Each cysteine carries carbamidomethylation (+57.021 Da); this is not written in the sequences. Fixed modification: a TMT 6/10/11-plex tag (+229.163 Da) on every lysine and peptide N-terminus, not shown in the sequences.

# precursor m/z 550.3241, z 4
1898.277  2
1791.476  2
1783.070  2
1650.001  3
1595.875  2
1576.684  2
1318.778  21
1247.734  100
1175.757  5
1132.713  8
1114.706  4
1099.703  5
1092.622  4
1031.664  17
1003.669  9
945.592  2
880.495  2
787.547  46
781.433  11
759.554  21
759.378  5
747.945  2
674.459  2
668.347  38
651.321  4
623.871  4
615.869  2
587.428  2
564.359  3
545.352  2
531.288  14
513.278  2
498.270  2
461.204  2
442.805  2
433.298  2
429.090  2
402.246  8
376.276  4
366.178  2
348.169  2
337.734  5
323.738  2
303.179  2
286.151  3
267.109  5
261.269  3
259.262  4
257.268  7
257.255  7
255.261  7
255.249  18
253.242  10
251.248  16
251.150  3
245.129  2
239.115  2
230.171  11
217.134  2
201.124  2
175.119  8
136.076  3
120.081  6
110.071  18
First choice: KSLPFTDAVIHEVQR
Certainty: almost certain, 99%
Modifications: only the fixed ones | Formula: C94[13C]8H166N24[15N]2O27 | Monoisotopic mass: 2197.2625 Da | Error: +2.2 ppm | Intensity explained: 75% | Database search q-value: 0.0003 | Stretches of unproven order: none
Peak identities:
immonium H 110.07
immonium F 120.08
y_1 175.12
int(SL) 201.12
int(PF-CO) 217.13
intact tag 230.17
int(HE-CO) 239.12
int(PF) 245.13
int(IH) 251.15
int(HE) 267.11
y_2-NH3 286.15
y_2 303.18
b_2²⁺ 337.73
int(HEV-H2O) 348.17
int(HEV) 366.18
y_3 402.25
b_4²⁺ 442.81
int(PFTD) 461.20
y_4-H2O 513.28
y_4 531.29
b_1 587.43
y_5-NH3 651.32
y_5 668.35
b_2 674.46
a_3 759.55
y_6 781.43
b_3 787.55
y_7 880.50
a_5 1003.67
b_5 1031.66
b_6-H2O 1114.71
b_6 1132.71
b_7 1247.73
b_8 1318.78

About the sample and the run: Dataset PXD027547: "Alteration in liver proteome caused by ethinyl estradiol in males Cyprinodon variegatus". Material from Cyprinodon variegatus was analysed. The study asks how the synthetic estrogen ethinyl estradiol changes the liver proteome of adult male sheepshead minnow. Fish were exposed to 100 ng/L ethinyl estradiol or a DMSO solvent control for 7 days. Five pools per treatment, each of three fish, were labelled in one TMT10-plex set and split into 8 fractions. Experimental condition: run type: fraction series; material: liver; sex: male; TMT mix: 5 ethinyl estradiol 100 ng/L pools and 5 solvent control (DMSO) pools; time: 7 days exposure. Peptides were produced with trypsin as the protease. Mass spectrometer: LTQ Orbitrap Elite.